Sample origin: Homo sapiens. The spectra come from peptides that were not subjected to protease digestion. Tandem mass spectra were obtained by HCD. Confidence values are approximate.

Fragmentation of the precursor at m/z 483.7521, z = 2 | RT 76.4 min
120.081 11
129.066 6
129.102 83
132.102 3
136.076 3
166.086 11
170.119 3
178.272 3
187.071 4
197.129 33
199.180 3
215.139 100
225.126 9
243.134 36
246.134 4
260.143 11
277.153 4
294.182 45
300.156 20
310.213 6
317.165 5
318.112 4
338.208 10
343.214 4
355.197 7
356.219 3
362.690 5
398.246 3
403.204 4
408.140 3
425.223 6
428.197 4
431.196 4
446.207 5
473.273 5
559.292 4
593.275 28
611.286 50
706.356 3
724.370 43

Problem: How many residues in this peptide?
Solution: Number of residues: 8.

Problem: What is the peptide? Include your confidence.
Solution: EIIEGMKF
Certainty: 98%

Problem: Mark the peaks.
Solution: {"y1": 166.086, "y2": 294.182, "y3": 425.223, "y5": 611.286, "y6": 724.370, "y6 2+": 362.690, "b2": 243.134, "b3": 356.219, "y2-NH3": 277.153, "y5-H2O": 593.275, "y6-H2O": 706.356, "b2-H2O": 225.126, "b3-H2O": 338.208, "a2": 215.139, "EG internal": 187.071, "MK internal": 260.143, "IEG internal": 300.156, "GMK internal": 317.165, "EGM internal": 318.112, "IEGM internal": 431.196, "EGMK internal": 446.207, "F immonium": 120.081}

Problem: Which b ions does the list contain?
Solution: b2 and b3.

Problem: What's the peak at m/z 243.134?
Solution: Peak m/z 243.134 -> b2: the first 2 residues (EI), charge 1+.

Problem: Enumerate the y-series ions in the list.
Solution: y1, y2, y3, y5 and y6.